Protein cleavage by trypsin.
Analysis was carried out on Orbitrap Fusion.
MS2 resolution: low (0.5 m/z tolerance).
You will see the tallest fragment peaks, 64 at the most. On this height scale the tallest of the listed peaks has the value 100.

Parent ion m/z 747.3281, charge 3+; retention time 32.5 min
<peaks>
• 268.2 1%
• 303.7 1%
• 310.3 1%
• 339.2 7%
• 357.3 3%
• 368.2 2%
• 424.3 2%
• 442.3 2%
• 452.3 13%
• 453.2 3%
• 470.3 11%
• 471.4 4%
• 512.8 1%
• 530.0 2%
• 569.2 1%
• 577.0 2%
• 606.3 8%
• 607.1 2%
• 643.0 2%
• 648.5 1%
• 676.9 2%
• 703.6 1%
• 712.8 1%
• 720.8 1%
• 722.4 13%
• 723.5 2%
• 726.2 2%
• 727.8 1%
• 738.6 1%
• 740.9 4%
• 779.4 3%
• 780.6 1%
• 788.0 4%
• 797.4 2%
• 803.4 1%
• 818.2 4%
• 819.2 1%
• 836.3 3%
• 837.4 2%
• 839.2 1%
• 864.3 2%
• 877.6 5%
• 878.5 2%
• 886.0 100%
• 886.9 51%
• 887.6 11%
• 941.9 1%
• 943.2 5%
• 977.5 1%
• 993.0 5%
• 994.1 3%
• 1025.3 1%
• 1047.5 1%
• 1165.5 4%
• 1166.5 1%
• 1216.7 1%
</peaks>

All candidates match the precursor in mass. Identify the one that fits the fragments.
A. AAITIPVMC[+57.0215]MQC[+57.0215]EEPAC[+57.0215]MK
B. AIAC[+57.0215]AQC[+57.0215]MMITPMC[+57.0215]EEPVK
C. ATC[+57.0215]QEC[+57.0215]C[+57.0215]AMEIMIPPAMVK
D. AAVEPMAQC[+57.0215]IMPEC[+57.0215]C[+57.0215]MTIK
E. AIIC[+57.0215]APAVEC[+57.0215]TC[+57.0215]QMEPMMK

Result: A, AAITIPVMC[+57.0215]MQC[+57.0215]EEPAC[+57.0215]MK. b and y ions matched to peaks: 16 for A, 2 for B, 1 for C, 2 for D and 1 for E.

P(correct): 99%
Labelled peaks:
| m/z | ion |
|---|---|
| 886.0 | y14^2+ |
| 722.4 | y11^2+ |
| 452.3 | b5-H2O |
| 470.3 | b5 |
| 606.3 | y5 |
| 339.2 | b4-H2O |
| 993.0 | y16^2+ |
| 788.0 | y12^2+ |
| 471.4 | b5 13C |
| 357.3 | b4 |
| 453.2 | b5-H2O 13C |
| 797.4 | b8 |
| 864.3 | y7 |
| 607.1 | y5 13C |